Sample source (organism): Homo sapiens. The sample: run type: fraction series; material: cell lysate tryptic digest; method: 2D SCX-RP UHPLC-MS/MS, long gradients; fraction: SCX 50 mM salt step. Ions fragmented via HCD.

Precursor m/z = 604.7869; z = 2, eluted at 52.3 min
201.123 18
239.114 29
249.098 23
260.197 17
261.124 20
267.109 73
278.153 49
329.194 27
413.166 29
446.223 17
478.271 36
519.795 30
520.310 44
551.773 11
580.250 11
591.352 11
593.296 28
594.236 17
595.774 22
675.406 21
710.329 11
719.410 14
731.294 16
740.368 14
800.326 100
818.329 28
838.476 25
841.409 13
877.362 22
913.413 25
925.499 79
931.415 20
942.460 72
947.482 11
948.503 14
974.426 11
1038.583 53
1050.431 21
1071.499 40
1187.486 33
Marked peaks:
278.153,y2+
478.271,y4+
593.296,y5+
740.368,y6+
841.409,y7+
942.460,y8+
1071.499,y9+
267.109,b2+
731.294,b6+
818.329,b7+
931.415,b8+
261.124,y2-NH3+
249.098,b2-H2O+
800.326,b7-H2O+
913.413,b8-H2O+
239.114,a2+
595.774,p-H2O++
201.123,int(SI)
Sequences that fit:
1) HETTFN(deam)SIMK | 0.99
Formula: C52H81N13O18S
Calculated monoisotopic mass: 1207.5543 Da
Error: +4.1 ppm
Neutral mass: 1207.559 Da
Residues whose order the peaks leave open: M9-K10